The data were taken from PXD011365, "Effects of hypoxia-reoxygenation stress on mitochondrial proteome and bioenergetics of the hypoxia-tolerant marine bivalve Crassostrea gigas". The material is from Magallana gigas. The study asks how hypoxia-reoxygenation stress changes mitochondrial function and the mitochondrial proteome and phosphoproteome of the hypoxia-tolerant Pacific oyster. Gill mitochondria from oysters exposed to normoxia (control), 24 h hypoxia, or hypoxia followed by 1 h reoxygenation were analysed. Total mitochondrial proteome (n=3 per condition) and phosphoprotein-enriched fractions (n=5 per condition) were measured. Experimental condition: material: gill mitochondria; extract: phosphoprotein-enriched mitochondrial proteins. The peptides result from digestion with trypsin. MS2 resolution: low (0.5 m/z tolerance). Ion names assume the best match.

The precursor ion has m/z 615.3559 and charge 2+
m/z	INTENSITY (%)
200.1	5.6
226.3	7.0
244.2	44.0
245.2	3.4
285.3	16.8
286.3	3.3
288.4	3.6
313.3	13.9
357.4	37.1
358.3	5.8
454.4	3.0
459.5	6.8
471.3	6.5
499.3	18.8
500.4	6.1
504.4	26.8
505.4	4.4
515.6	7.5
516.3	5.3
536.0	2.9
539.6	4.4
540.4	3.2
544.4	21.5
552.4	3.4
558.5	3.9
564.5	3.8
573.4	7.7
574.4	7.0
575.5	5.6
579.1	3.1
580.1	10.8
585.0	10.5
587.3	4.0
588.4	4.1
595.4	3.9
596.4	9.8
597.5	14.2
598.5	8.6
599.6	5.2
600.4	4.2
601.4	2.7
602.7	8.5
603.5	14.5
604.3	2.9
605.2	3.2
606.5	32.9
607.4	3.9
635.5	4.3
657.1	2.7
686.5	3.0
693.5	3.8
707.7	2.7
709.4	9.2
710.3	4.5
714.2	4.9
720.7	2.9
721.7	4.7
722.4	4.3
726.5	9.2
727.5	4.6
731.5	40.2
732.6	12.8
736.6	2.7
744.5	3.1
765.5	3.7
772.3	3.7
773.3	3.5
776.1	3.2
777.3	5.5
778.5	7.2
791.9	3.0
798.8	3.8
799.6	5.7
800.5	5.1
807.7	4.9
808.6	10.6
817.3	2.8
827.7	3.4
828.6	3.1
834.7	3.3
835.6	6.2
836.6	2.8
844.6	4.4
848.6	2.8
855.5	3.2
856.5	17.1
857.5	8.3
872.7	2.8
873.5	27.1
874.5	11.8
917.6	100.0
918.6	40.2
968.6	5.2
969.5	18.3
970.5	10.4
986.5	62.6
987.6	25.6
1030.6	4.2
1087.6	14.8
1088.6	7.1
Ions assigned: y7+ 917.6, b9+ 986.5, y2+ 244.2, y6+ 731.5, y7+ isotope 918.6, y3+ 357.4, prec-H2O++ 606.5, b8+ 873.5, y4+ 504.4, b9+ isotope 987.6, y9++ 544.4, b5+ 499.3, b9-NH3+ 969.5, b8-NH3+ 856.5, a4+ 285.3, y9+ 1087.6, b4+ 313.3, y6+ isotope 732.6, b8+ isotope 874.5, y10++ 580.1, b9-NH3+ isotope 970.5, b6-NH3+ 596.4, b7-NH3+ 709.4, b7+ 726.5, b8-NH3+ isotope 857.5, y9+ isotope 1088.6, b5+ isotope 500.4, y3+ isotope 358.3, b3+ 200.1, b9-H2O+ 968.6, b7+ isotope 727.5, b7-NH3+ isotope 710.3, y4+ isotope 505.4, y8+ 1030.6, b6-H2O+ 595.4, b8-H2O+ 855.5
Ranking:
1. AAGLWNLFLPK (very strong, 99%)
Modifications: none
Formula: C61H92N14O13
Share of listed intensity explained: 69%
Precursor neutral mass: 1228.697 Da
Order taken from the database: N6-L7, P10-K11